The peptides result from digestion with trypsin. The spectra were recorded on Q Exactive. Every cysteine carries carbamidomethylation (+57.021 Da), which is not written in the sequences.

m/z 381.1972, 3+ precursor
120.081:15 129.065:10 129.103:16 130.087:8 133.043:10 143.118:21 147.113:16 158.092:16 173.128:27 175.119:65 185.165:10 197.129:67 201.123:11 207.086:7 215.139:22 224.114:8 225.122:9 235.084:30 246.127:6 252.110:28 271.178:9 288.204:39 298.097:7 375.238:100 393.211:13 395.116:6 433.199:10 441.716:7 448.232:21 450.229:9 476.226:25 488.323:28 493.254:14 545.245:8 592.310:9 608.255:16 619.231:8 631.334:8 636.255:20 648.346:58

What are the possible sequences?
ELNHCLSLR [0.99]

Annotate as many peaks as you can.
{"immonium C(cam)": 133.043, "y1-NH3": 158.092, "LS-CO internal": 173.128, "y1": 175.119, "LS internal": 201.123, "a2": 215.139, "NH-CO internal": 224.114, "b2-H2O": 225.122, "NH internal": 252.110, "y2-NH3": 271.178, "y2": 288.204, "HC internal": 298.097, "y3": 375.238, "y6^2+": 393.211, "y7-NH3^2+": 441.716, "y7^2+": 450.229, "b4-H2O": 476.226, "y4": 488.323, "y5-NH3": 631.334, "b5-H2O": 636.255, "y5": 648.346}

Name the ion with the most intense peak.
The m/z 375.238 peak is y3, meaning the last 3 residues (SLR), charge 1+.